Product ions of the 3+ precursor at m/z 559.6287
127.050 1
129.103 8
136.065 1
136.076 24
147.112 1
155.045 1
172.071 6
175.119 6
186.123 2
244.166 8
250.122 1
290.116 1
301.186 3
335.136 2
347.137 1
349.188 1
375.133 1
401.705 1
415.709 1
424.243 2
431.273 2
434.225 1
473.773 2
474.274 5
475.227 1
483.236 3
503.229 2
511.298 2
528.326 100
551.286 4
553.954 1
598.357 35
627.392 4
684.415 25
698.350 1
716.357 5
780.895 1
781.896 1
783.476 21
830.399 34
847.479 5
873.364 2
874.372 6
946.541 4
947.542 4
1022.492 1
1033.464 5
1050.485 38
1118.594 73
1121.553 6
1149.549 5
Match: LTRDETNYGVPQKR
P(correct): 0.99
Modifications: none
Theoretical neutral mass: 1675.8642 Da
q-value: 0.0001
Source protein: Small ribosomal subunit protein RACK1 (LOC118272196, A0A2H1WAA4)
Species: Spodoptera frugiperda
Observed mass: 1675.864 Da
Residues whose order the peaks leave open: L1-R3, D4-T6, Q12-K13
Peak identities: 528.326 y4, 1050.485 b9, 830.399 b7, 684.415 y6, 136.076 immonium Y, 1121.553 a10, 175.119 y1, 847.479 y7, 1149.549 b10, 716.357 b6, 1033.464 b9-NH3, 627.392 y5, 431.273 y3, 186.123 b3++, 424.243 y7++, 335.136 NYG internal, 511.298 y4-NH3, 415.709 b7++, 1022.492 a9, 698.350 b6-H2O, 553.954 parent-NH3+++

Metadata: Organisms in this study: Spodoptera frugiperda and Trichoplusia ni. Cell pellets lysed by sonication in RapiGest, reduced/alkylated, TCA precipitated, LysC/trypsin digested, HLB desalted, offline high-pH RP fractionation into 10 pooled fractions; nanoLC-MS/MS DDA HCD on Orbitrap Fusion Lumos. Sample details: strain: High Five; material: cells; extract: tryptic peptides, high pH reversed-phase prefractionated; method: MaxQuant Andromeda peak list, HCD FTMS. Proteins were cut into peptides with trypsin. Fragments with a clear isotope pattern were recalculated as singly charged ions.